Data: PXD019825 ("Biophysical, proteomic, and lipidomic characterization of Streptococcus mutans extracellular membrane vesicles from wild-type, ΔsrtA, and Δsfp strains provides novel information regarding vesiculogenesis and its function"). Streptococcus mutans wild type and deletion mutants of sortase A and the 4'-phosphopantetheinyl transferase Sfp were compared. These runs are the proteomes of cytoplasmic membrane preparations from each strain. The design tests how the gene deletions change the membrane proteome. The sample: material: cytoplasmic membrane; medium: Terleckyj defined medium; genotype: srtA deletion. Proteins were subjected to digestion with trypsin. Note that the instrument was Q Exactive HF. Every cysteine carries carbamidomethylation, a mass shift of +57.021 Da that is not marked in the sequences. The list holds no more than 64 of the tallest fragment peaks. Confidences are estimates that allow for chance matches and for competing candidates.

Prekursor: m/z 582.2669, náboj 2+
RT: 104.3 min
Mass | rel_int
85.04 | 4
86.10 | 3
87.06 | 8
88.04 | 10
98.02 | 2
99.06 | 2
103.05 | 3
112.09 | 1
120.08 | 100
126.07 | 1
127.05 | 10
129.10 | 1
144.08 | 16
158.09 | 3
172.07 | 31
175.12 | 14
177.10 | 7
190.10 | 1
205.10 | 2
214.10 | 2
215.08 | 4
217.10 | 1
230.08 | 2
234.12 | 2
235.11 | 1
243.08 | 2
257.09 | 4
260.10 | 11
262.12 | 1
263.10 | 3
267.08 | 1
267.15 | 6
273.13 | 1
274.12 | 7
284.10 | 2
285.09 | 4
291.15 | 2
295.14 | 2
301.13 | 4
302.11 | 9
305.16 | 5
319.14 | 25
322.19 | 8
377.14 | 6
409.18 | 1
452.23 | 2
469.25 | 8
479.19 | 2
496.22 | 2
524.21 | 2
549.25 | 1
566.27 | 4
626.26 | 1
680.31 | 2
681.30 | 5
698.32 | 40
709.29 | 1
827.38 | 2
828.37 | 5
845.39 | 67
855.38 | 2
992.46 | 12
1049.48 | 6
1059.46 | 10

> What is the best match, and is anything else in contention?
NGFFDNFFR 0.99

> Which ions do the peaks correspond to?
87.06  a1
88.04  imm. D
112.09  imm. R-NH3
120.08  imm. F
144.08  a2
158.09  y1-NH3
172.07  b2
175.12  y1
177.10  GF-CO internal
205.10  GF internal
230.08  DN internal
234.12  NF-CO internal
235.11  FD-CO internal
262.12  NF internal
263.10  FD internal
267.15  FF-CO internal
291.15  a3
295.14  FF internal
301.13  b3-H2O
302.11  b3-NH3
305.16  y2-NH3
319.14  b3
322.19  y2
377.14  FDN internal
409.18  NFF internal
452.23  y3-NH3
469.25  y3
524.21  FFDN internal
566.27  y4-NH3
680.31  y5-H2O
681.30  y5-NH3
698.32  y5
827.38  y6-H2O
828.37  y6-NH3
845.39  y6
992.46  y7
1049.48  y8